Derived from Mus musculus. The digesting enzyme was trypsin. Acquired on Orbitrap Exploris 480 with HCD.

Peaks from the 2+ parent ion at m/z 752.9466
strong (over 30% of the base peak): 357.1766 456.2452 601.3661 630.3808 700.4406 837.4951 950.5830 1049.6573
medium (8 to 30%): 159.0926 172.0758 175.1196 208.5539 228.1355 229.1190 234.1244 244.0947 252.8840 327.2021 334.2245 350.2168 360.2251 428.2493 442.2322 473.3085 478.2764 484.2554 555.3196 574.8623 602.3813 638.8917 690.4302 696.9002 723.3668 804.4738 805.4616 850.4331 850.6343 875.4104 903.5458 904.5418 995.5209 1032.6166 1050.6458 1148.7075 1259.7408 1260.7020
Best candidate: LDQVVIHVGALNVK 0.99
Molecular formula: C68H117N19O19
Calculated monoisotopic mass: 1503.8773 Da
Mass error: +0.9 ppm
Intensity explained: 72%
Backbone bonds with an ion: 9 of 13
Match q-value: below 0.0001
Organism: Mus musculus
Measured neutral mass: 1503.879 Da
Residues the ladder does not order: L1-D2, G9-A10, N12-K14
Assigned peaks: {"internal QV": 228.14, "b2": 229.12, "internal DQ": 244.09, "internal QVV": 327.20, "internal VIH": 350.22, "b3": 357.18, "y3": 360.23, "a4": 428.25, "internal DQVV": 442.23, "b4": 456.25, "y4": 473.31, "b5": 555.32, "y11++": 574.86, "y6": 601.37, "y12-NH3++": 630.38, "y12++": 638.89, "y7": 700.44, "b7": 805.46, "y8": 837.50, "b8": 904.54, "y9": 950.58, "y10-NH3": 1032.62, "y10": 1049.66, "y11": 1148.71, "y12-NH3": 1259.74}